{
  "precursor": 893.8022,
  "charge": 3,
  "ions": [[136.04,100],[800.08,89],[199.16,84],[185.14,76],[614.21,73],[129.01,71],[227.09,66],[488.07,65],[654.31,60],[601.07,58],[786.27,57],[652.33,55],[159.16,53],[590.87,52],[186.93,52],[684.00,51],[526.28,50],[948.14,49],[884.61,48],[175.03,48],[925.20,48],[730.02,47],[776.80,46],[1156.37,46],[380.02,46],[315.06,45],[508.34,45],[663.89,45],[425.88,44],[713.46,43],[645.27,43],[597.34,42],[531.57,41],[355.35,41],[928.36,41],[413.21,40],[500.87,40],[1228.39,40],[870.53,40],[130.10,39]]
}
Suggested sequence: unknown

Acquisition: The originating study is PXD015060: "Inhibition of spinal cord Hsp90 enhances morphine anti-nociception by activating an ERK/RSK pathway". Sample: Mus musculus. Sample details: material: spinal cord lysate; extract: SDS-PAGE gel slice, in-gel trypsin digest. The peptides were measured on Orbitrap Fusion Lumos. Fragments were measured at unit resolution, so match them within 0.5 m/z.